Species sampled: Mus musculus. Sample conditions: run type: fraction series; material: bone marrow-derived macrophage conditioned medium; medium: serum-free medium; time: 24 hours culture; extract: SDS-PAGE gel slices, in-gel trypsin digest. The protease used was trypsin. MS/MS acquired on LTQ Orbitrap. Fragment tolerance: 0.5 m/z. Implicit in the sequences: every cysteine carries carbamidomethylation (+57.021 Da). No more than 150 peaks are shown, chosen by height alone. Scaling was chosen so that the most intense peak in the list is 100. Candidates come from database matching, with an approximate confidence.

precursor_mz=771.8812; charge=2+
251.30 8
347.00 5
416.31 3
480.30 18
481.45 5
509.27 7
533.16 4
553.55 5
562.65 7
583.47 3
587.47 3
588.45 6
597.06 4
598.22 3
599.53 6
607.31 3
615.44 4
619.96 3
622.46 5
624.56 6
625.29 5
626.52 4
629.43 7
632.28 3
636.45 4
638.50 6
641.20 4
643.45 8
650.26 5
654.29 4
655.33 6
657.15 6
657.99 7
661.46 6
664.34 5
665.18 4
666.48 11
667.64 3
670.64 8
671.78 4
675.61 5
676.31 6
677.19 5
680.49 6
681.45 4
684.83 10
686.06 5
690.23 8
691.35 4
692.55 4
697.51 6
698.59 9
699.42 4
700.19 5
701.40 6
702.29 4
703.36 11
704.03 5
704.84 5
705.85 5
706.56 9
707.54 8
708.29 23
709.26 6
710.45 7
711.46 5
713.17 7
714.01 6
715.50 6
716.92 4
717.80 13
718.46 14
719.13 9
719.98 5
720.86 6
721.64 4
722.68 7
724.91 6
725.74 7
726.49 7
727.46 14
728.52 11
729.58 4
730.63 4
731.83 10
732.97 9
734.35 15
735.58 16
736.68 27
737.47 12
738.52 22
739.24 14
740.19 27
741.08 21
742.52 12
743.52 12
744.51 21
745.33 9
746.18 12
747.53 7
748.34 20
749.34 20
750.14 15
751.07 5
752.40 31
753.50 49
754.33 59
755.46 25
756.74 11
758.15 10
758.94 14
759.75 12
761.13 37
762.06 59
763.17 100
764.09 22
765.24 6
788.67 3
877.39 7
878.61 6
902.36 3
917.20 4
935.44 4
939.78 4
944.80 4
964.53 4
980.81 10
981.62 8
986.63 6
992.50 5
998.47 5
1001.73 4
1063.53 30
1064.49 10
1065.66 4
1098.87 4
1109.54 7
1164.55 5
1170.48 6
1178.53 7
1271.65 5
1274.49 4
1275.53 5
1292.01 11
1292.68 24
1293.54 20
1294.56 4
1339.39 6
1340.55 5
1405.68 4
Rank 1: HINDWVSEKTEGK
Certainty: 0.99
Mass error: +0.3 ppm
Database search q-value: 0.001
Protein match: Serpin B8 (Serpinb8, O08800)
Taxon: Mus musculus
Observed mass: 1541.748 Da
Order not fixed by the main ion series: V6-K9, T10-K13
What each peak is: 1063.53 y9+, 1178.53 y10+ +D, 1292.68 y11+ +N, 1405.68 y12+ +I, 703.36 y12++, 251.30 b2+ +HI, 480.30 b4+ +ND, 666.48 b5+ +W, 1109.54 b9+, 416.31 y4-H2O+, 748.34 b6-NH3+, 964.53 b8-NH3+, 763.17 prec-H2O++, 481.45 b4+ 13C, 667.64 b5+ 13C, 1064.49 y9+ 13C, 1293.54 y11+ 13C